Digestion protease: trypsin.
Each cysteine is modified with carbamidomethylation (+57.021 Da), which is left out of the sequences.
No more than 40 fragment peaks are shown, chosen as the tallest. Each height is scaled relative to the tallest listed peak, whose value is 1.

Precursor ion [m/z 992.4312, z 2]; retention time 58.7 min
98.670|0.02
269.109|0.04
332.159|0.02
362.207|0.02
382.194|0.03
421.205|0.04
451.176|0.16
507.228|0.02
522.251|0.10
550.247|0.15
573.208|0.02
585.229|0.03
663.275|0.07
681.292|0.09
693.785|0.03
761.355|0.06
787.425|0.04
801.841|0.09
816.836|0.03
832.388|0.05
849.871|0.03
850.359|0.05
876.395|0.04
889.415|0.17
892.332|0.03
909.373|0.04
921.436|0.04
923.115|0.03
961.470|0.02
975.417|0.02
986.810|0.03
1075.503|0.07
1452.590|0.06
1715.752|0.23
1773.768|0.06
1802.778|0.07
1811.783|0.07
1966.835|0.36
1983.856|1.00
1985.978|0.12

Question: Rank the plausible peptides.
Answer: TAYDVMNNWGANHGAISY
Confidence: near certain

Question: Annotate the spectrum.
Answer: {"y2": 269.109, "y3": 382.194, "b4": 451.176, "a5": 522.251, "b5": 550.247, "b6-H2O": 663.275, "b6": 681.292, "y7": 761.355, "b15++": 801.841, "y8": 832.388, "b16-NH3++": 849.871, "y9": 889.415, "b8": 909.373, "y10": 1075.503, "b16": 1715.752, "b17": 1802.778, "y16": 1811.783, "prec": 1983.856}